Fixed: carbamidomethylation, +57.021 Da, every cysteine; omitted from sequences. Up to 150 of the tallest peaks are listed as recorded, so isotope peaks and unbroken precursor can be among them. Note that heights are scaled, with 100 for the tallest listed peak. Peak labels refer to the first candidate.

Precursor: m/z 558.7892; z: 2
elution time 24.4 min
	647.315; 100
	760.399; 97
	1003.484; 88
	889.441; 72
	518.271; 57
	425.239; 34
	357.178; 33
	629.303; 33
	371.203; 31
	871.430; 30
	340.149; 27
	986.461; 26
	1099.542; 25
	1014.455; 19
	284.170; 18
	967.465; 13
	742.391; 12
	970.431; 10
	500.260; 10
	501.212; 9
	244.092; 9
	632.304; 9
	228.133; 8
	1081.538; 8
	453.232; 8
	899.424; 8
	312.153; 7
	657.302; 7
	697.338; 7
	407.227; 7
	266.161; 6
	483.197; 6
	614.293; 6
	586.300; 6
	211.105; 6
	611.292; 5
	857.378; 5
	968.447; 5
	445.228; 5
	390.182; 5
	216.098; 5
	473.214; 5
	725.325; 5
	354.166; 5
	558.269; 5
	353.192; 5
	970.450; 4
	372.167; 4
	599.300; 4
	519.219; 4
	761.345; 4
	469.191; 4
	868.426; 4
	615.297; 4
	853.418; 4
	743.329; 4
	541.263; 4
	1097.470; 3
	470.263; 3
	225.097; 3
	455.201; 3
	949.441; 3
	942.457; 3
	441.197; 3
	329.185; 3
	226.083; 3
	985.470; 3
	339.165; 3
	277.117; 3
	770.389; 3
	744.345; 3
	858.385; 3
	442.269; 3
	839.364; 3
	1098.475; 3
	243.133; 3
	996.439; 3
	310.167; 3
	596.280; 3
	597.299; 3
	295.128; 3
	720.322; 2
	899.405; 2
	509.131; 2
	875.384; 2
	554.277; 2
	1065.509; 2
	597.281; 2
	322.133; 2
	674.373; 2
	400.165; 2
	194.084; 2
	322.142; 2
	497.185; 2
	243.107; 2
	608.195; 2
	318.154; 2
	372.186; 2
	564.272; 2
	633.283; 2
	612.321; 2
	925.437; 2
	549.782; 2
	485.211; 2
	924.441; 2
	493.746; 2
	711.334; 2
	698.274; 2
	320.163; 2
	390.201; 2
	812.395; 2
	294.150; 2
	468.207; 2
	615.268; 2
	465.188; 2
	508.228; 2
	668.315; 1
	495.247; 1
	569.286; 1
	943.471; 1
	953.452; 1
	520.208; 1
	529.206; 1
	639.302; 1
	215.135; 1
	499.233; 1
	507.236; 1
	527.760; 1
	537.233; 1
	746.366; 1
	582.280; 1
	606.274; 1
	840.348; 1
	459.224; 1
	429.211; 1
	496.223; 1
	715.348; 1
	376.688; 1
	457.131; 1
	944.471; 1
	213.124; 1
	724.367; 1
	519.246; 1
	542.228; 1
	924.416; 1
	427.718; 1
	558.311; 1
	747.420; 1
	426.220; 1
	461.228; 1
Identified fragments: {"284.17": "y2", "371.20": "y3", "518.27": "y4", "647.32": "y5", "760.40": "y6", "889.44": "y7", "445.23": "y7++", "1003.48": "y8", "228.13": "b2", "357.18": "b3", "470.26": "b4", "599.30": "b5", "746.37": "b6", "970.45": "b8", "266.16": "y2-H2O", "353.19": "y3-H2O", "500.26": "y4-H2O", "629.30": "y5-H2O", "742.39": "y6-H2O", "372.19": "y6-NH3++", "871.43": "y7-H2O", "985.47": "y8-H2O", "986.46": "y8-NH3", "211.11": "b2-NH3", "339.17": "b3-H2O", "340.15": "b3-NH3", "453.23": "b4-NH3", "582.28": "b5-NH3", "953.45": "b8-NH3", "329.19": "a3", "442.27": "a4", "549.78": "prec-H2O++", "216.10": "NE-CO internal", "225.10": "SH internal", "226.08": "NE-H2O internal", "243.13": "EL internal", "244.09": "NE internal", "277.12": "EF internal", "372.17": "FSH internal", "390.20": "LEF internal", "501.21": "EFSH internal", "519.25": "ELEF internal"}
Sequence: LNELEFSHK (confidence 0.99)
Modified residues: none
Formula: C50H77N13O16
Mass error: +2.4 ppm
Matched intensity: 66%
Cleavages seen: 8 of 8
Source protein: Large ribosomal subunit protein uL22 (rplV, Q9A8U8)
Location: 45-53
Measured neutral mass: 1115.564 Da
Cleavage: one end was not made by the enzyme

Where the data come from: Derived from Caulobacter vibrioides NA1000. Conditions of this sample: strain: NA1000; material: whole cells. Protein cleavage by trypsin. Source instrument: timsTOF Pro.